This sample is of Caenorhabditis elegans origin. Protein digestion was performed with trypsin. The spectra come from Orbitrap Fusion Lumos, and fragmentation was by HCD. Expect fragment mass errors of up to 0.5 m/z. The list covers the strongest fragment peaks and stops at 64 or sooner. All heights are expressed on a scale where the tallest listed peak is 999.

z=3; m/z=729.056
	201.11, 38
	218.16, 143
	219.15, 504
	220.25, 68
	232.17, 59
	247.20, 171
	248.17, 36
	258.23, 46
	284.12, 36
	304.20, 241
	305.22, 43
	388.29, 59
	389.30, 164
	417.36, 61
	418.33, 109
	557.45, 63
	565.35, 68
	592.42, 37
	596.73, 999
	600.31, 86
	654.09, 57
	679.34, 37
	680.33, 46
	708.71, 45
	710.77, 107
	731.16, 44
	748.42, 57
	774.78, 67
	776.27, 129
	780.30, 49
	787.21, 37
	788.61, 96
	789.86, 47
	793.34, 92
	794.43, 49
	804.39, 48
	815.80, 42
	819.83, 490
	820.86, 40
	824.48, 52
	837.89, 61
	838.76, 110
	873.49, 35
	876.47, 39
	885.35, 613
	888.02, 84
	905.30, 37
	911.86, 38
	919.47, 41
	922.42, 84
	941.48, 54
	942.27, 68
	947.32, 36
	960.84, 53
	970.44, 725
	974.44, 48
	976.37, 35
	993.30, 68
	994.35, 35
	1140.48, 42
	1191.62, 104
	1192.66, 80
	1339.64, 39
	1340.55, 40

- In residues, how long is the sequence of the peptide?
  Residue count: 21.

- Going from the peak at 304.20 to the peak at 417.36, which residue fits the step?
  The spacing of 113.16 matches leucine or isoleucine (L/I), whose residue mass is 113.08.

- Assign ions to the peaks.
  y2-NH3 at 201.11; y2 at 218.16; a2 at 219.15; b2 at 247.20; b3 at 304.20; y4 at 388.29; a4 at 389.30; b4 at 417.36; y12 2+ at 596.73; y6 at 600.31; y13 2+ at 654.09; y14 2+ at 710.77; b7-H2O at 748.42; y15 2+ at 776.27; b15 2+ at 793.34; y16 2+ at 819.83; y9-NH3 at 824.48; y17 2+ at 885.35; y18 2+ at 941.48; y19 2+ at 970.44; y12 at 1191.62; y12 iso1 at 1192.66

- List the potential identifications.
  - FVGLMSMIDPPRAAVPDAVAK (high)

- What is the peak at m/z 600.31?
  The peak at m/z 600.31 comes from y6, that is, the last 6 residues (PDAVAK), charge 1+.

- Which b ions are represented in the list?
  b2, b3, b4 and b15.